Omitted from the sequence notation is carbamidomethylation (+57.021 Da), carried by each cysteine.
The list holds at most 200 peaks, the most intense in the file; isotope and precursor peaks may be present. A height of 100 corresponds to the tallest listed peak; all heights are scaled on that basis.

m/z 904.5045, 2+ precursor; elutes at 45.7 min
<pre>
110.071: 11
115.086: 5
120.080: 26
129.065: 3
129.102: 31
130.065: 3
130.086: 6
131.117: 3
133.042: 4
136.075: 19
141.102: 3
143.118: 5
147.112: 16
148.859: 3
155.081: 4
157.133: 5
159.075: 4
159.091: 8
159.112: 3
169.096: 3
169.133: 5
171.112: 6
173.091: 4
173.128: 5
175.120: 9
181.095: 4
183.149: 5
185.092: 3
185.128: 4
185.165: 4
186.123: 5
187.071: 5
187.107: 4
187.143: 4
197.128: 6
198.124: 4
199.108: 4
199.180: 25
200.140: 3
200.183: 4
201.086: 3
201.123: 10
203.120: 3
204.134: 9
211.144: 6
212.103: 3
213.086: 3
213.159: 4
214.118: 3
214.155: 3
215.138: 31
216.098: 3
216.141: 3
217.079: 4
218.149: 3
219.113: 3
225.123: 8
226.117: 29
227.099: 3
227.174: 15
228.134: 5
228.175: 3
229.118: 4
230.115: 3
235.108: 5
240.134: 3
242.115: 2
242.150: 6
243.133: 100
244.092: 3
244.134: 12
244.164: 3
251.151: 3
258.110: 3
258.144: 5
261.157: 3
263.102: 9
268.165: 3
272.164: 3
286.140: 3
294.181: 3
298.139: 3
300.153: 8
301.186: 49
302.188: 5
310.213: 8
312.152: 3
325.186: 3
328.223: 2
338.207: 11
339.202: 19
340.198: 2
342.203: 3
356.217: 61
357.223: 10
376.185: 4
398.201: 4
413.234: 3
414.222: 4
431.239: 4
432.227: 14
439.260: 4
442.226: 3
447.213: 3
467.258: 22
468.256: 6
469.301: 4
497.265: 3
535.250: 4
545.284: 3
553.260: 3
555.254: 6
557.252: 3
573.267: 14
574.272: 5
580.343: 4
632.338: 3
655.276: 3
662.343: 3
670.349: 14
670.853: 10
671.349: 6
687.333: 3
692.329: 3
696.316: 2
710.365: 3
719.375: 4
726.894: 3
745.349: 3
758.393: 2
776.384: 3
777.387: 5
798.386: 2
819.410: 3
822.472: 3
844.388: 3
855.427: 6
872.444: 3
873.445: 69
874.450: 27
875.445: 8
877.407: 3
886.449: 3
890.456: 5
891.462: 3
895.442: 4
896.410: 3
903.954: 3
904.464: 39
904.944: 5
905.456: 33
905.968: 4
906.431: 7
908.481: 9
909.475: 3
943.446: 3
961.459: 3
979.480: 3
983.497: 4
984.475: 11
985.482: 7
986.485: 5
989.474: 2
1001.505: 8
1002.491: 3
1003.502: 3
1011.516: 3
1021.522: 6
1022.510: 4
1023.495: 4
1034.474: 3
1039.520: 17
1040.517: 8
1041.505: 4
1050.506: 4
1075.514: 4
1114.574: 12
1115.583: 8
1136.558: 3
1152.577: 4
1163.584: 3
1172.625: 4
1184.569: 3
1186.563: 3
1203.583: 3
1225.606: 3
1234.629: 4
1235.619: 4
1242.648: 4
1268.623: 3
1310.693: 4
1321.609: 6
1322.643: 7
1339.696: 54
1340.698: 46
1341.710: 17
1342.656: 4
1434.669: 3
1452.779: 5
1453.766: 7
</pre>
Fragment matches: 129.102 (y1-H2O+) | 130.086 (y1-NH3+) | 147.112 (y1+) | 155.081 (int(PG)) | 173.128 (int(SI-CO)) | 183.149 (int(LP-CO)) | 186.123 (y2-H2O+) | 187.107 (y2-NH3+) | 198.124 (int(PQ-CO)) | 199.180 (int(LI-CO)) | 200.183 (int(LI-CO) M+1) | 201.123 (int(SI)) | 204.134 (y2+) | 211.144 (int(LP)) | 214.155 (int(QL-CO)) | 215.138 (a2+) | 216.141 (a2+ M+1) | 225.123 (b2-H2O+) | 226.117 (int(PQ)) | 227.174 (int(LI)) | 228.175 (int(LI) M+1) | 242.115 (int(PGS)) | 242.150 (int(QL)) | 243.133 (b2+) | 244.134 (b2+ M+1) | 301.186 (y3+) | 302.188 (y3+ M+1) | 328.223 (a3+) | 338.207 (b3-H2O+) | 339.202 (int(LPQ)) | 356.217 (b3+) | 357.223 (b3+ M+1) | 432.227 (y4+) | 442.226 (int(PGSSI)) | 467.258 (int(PQLQ)) | 469.301 (b4+) | 573.267 (int(PGSSIM)) | 574.272 (int(PGSSIM) M+1) | 632.338 (y6+) | 670.349 (y13++) | 670.853 (y13++ M+1) | 671.349 (y13++ M+2) | 719.375 (y7+) | 726.894 (y14++) | 776.384 (y8+) | 855.427 (y9-H2O+) | 873.445 (y9+) | 874.450 (y9+ M+1) | 983.497 (y10-H2O+) | 984.475 (y10-NH3+) | 985.482 (y10-NH3+ M+1) | 986.485 (y10-NH3+ M+2) | 1001.505 (y10+) | 1225.606 (y12-NH3+) | 1242.648 (y12+) | 1339.696 (y13+) | 1340.698 (y13+ M+1) | 1341.710 (y13+ M+2) | 1452.779 (y14+)
Rank 1: ELILPQLQPGSSIMPGK
Reliability: 99%
Mass error: +1.7 ppm; Share of listed intensity explained: 56%; Backbone bonds with an ion: 13 of 16; Observed mass: 1806.994 Da; Termini: one end was not made by the enzyme

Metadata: Recorded for this sample: organism: human gut metagenome; material: feces (ex vivo cultured gut microbiota). Protease used: trypsin. Instrument used: Orbitrap Exploris 480. Fragmentation used: HCD.